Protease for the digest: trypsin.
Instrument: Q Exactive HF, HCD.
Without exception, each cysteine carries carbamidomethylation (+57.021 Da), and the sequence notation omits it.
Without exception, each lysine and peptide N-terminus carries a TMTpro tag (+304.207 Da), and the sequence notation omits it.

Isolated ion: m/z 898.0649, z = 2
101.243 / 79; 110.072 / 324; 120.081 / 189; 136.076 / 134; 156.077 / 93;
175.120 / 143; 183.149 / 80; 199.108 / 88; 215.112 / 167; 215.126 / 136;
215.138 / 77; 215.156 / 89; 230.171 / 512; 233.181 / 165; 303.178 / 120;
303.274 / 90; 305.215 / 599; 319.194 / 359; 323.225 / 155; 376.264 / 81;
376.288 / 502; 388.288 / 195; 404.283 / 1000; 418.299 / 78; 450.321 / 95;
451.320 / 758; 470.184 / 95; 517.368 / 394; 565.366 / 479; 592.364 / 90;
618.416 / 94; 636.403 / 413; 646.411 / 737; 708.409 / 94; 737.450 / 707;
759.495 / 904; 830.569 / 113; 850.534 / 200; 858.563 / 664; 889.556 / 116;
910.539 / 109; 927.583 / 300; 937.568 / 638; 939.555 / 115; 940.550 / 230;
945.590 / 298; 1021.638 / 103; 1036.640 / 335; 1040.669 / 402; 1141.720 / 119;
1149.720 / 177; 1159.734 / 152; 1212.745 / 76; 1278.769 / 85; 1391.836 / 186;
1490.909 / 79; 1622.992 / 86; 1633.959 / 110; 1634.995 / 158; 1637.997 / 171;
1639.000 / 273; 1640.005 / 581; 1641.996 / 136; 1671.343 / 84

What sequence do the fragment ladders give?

Precursor m/z = 898.0649, charge = 2+, neutral mass = 1794.115 Da.

y ladder, starting at 19.018 for water plus a proton, read from the C-terminus:
y1 451.320: +432.302 = K(+304.21)
y2 565.366: +114.046 = N
y3 636.403: +71.037 = A
y4 737.450: +101.047 = T
y5 850.534: +113.084 = L/I
y6 937.568: +87.034 = S
y7 1036.640: +99.072 = V
y8 1149.720: +113.080 = L/I
y9 1278.769: +129.049 = E
y10 1391.836: +113.067 = L/I
Last y -> MH+ (whole peptide): 403.29 = V with the terminal +304.21

b series | from N-terminus | start H+ (1.007):
b1 404.283: +403.276 = V with the terminal +304.21
b2 517.368: +113.085 = L/I
b3 646.411: +129.043 = E
b4 759.495: +113.084 = L/I
b5 858.563: +99.068 = V
b6 945.590: +87.027 = S
b8 1159.734: +214.144 = a gap (could be L/I + T, in either order)
The gap from the last b ion to the whole peptide (MH+, less water) is 617.38, which corresponds to a gap of unknown composition

The peptide that matches is VLELVSITANK, with a calculated mass of 1794.111 Da. The masses do not tell L from I, so that choice is not read from the ladders.

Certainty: 99%
Annotated peaks: 451.32 = y1; 565.37 = y2; 636.40 = y3; 737.45 = y4; 850.53 = y5; 937.57 = y6; 1036.64 = y7; 1149.72 = y8; 1278.77 = y9; 1391.84 = y10; 404.28 = b1; 517.37 = b2; 646.41 = b3; 759.50 = b4; 858.56 = b5; 945.59 = b6; 1159.73 = b8; 927.58 = b6-H2O; 1040.67 = b7-H2O; 1141.72 = b8-H2O; 1212.75 = b9-H2O; 376.29 = a1; 618.42 = a3; 830.57 = a5; 889.56 = precursor-NH3++; 215.14 = int IT; 305.22 = cleaved tag